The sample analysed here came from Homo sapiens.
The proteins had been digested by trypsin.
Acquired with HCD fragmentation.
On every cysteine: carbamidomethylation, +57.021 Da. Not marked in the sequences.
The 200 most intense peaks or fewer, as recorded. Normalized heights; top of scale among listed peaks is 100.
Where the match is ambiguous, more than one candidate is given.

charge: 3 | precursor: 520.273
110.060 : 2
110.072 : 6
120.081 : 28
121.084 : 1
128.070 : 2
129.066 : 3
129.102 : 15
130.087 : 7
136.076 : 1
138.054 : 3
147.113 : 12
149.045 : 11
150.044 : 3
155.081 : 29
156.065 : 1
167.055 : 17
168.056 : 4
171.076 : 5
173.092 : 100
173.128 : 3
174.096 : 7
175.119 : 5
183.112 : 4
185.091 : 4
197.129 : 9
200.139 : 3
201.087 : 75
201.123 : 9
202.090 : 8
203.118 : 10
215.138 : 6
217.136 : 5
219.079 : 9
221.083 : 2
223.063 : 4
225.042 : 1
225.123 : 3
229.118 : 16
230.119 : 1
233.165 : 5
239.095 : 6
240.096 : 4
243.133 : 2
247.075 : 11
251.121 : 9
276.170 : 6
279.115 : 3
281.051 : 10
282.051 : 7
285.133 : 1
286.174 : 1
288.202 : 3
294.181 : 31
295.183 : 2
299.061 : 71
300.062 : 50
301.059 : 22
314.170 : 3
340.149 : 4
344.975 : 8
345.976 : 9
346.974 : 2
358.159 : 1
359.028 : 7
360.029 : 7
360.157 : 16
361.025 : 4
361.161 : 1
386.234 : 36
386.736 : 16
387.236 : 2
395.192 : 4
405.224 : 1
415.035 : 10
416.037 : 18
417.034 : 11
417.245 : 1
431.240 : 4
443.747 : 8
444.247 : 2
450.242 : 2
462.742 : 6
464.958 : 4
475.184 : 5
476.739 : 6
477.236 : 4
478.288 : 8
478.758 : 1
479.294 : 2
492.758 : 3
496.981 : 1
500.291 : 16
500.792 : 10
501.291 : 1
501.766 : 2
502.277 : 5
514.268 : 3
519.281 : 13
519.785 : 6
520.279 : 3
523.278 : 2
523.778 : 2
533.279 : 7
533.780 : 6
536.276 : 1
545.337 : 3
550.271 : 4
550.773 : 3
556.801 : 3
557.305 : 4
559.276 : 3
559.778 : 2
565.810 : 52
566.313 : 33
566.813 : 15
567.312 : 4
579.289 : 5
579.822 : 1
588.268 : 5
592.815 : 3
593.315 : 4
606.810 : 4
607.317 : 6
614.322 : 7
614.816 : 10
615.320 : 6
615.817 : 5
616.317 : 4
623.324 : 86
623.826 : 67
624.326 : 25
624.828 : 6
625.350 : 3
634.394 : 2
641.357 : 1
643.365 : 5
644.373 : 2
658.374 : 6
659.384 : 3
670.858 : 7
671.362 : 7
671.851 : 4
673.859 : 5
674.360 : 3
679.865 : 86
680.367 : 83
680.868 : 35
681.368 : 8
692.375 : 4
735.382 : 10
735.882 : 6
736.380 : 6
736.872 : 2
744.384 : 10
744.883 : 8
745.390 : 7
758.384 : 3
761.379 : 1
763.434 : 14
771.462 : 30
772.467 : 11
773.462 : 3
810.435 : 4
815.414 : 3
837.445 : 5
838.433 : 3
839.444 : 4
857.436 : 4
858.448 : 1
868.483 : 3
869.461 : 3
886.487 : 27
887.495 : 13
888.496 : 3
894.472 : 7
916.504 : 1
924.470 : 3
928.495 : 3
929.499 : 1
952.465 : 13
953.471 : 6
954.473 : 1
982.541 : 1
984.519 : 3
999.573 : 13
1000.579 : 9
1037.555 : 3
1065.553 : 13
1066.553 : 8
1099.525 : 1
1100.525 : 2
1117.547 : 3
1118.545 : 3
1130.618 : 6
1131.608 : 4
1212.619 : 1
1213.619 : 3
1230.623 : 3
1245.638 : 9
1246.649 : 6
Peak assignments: 147.11 y1 +K, 294.18 y2 +F, 431.24 y3 +H, 502.28 y4 +A, 658.37 y5 +R, 771.46 y6 +I, 386.23 y6(2+), 886.49 y7 +D, 443.75 y7(2+), 999.57 y8 +L, 500.29 y8(2+), 1130.62 y9 +M, 565.81 y9(2+), 1245.64 y10 +D, 623.32 y10(2+), 679.87 y11(2+) +I, 744.38 y12(2+) +E, 201.09 b2 +AE, 314.17 b3 +I, 129.10 y1-18, 130.09 y1-17, 276.17 y2-18, 641.36 y5-17, 868.48 y7-18, 869.46 y7-17, 982.54 y8-17, 556.80 y9-18(2+), 614.32 y10-18(2+), 614.82 y10-17(2+), 670.86 y11-18(2+), 735.38 y12-18(2+), 173.09 a2, 286.17 a3, 514.27 prec-18(3+), 201.12 internal ID-28, 215.14 internal EI-28, 219.08 internal DM-28, 225.12 internal EI-18, 229.12 internal ID, 243.13 internal EI, 247.08 internal DM, 285.13 internal HF, 340.15 internal EID-18, 358.16 internal EID, 360.16 internal IDM, 475.18 internal DMLD, 478.29 internal IRAH, 110.07 imm(H), 120.08 imm(F), 121.08 imm(F)+i, 174.10 a2+i, 202.09 b2+i, 230.12 internal ID+i, 295.18 y2+i, 361.16 internal IDM+i, 386.74 y6(2+)+i, 387.24 y6(2+)+2i, 444.25 y7(2+)+i, 479.29 internal IRAH+i, 500.79 y8(2+)+i, 501.29 y8(2+)+2i, 557.31 y9-18(2+)+i, 566.31 y9(2+)+i, 566.81 y9(2+)+2i, 567.31 y9(2+)+3i, 615.32 y10-17(2+)+i, 615.82 y10-17(2+)+2i, 616.32 y10-17(2+)+3i, 623.83 y10(2+)+i, 624.33 y10(2+)+2i, 624.83 y10(2+)+3i, 659.38 y5+i, 671.36 y11-18(2+)+i, 680.37 y11(2+)+i, 680.87 y11(2+)+2i, 681.37 y11(2+)+3i, 735.88 y12-18(2+)+i, 736.38 y12-18(2+)+2i, 744.88 y12(2+)+i, 745.39 y12(2+)+2i, 772.47 y6+i, 887.50 y7+i, 888.50 y7+2i, 1000.58 y8+i, 1246.65 y10+i
Peptide matches:
#1 AEIDMLDIRAHFK: 99%
Mods: none; Elemental formula: C69H111N19O20S; Intensity explained: 65%; Protein: Annexin A4 (ANXA4, P09525); Position in protein: 276-288; Residues whose order the peaks leave open: none